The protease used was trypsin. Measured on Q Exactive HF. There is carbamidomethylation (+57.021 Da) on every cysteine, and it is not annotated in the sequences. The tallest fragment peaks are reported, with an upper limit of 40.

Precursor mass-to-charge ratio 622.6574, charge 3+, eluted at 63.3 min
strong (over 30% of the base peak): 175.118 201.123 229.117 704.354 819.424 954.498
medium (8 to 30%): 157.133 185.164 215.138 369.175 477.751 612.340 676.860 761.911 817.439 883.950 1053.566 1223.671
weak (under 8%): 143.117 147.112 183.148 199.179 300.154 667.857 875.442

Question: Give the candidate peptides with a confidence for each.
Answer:
1. VEDGIEGLVHISELAQ[Deamidated]R (prob. 95%)

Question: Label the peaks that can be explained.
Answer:
175.118  y(1) +R
704.354  y(6)
817.439  y(7) +I
954.498  y(8) +H
477.751  y(8)^2
1053.566  y(9) +V
1223.671  y(11) +GL
612.340  y(11)^2
676.860  y(12)^2 +E
761.911  y(14)^2 +GI
819.424  y(15)^2 +D
883.950  y(16)^2 +E
229.117  b(2) +VE
667.857  y(12)-H2O^2
875.442  y(16)-NH3^2
201.123  a(2)
300.154  internal GIE

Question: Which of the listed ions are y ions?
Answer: y1, y6, y7, y8, y9, y11, y12, y14, y15 and y16.

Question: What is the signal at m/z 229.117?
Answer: m/z 229.117 represents b(2), namely the first 2 residues (VE), charge 1+.

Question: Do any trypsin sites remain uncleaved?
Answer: No missed cleavages.

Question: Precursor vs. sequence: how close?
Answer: The calculated value is m/z 622.6583, and the resulting error is -1.4 ppm.